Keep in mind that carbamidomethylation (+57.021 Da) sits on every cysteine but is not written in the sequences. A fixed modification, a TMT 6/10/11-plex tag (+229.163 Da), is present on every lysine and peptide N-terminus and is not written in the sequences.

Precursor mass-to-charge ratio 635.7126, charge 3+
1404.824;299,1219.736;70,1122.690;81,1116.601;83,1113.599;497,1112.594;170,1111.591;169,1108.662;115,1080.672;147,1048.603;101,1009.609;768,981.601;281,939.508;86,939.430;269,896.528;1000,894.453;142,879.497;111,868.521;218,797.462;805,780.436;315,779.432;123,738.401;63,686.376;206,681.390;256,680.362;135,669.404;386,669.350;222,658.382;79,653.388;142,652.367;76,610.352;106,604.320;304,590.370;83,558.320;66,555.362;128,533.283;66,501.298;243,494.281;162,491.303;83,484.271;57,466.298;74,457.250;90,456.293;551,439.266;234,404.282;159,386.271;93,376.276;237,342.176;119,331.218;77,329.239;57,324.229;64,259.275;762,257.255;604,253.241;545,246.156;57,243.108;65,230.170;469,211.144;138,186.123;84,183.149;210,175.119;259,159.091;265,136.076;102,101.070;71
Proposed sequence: RN[+0.9840]GQPLLVQNVPIAR - high
Modifications: deamidation on N2 | Formula: C81[13C]4H146N25[15N]O23 | Monoisotopic mass: 1904.1159 Da | Explained intensity: 48% | Cleavages seen: 12 of 14 | From protein: Uncharacterized protein (MGAL_10B042003, A0A8B6BYF3) | Location: 73-87 | Measured neutral mass: 1904.116 Da | Order taken from the database: P12-I13
Fragment matches:
1404.824;299 <y13>,1219.736;70 <n/a>,1122.690;81 <y10>,1116.601;83 <n/a>,1113.599;497 <n/a>,1112.594;170 <n/a>,1111.591;169 <n/a>,1108.662;115 <b8>,1080.672;147 <a8>,1048.603;101 <n/a>,1009.609;768 <b7>,981.601;281 <a7>,939.508;86 <n/a>,939.430;269 <n/a>,896.528;1000 <n/a>,894.453;142 <n/a>,879.497;111 <b6-NH3>,868.521;218 <n/a>,797.462;805 <y7>,780.436;315 <y7-NH3>,779.432;123 <n/a>,738.401;63 <n/a>,686.376;206 <b4>,681.390;256 <n/a>,680.362;135 <n/a>,669.404;386 <y6>,669.350;222 <b4-NH3>,658.382;79 <a4>,653.388;142 <n/a>,652.367;76 <n/a>,610.352;106 <b9-NH3++>,604.320;304 <n/a>,590.370;83 <n/a>,558.320;66 <b3>,555.362;128 <y5>,533.283;66 <n/a>,501.298;243 <b2>,494.281;162 <n/a>,491.303;83 <n/a>,484.271;57 <b2-NH3>,466.298;74 <n/a>,457.250;90 <n/a>,456.293;551 <y4>,439.266;234 <y4-NH3>,404.282;159 <n/a>,386.271;93 <b1>,376.276;237 <n/a>,342.176;119 <VQN internal>,331.218;77 <n/a>,329.239;57 <n/a>,324.229;64 <PLL internal>,259.275;762 <n/a>,257.255;604 <n/a>,253.241;545 <n/a>,246.156;57 <y2>,243.108;65 <QN internal>,230.170;469 <whole tag>,211.144;138 <PL internal>,186.123;84 <n/a>,183.149;210 <PL-CO internal>,175.119;259 <y1>,159.091;265 <n/a>,136.076;102 <n/a>,101.070;71 <imm Q>

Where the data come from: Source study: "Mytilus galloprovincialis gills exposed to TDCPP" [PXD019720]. The sample originates from Mytilus galloprovincialis. Experimental condition: run type: fraction series; material: gills; mixed conditions: control, solvent control (acetone) and TDCPP 10 µg/L at 7 and 28 days; extract: high pH reversed-phase peptide fraction; fraction: fraction 6. Cleaved with trypsin. Run on LTQ Orbitrap Elite.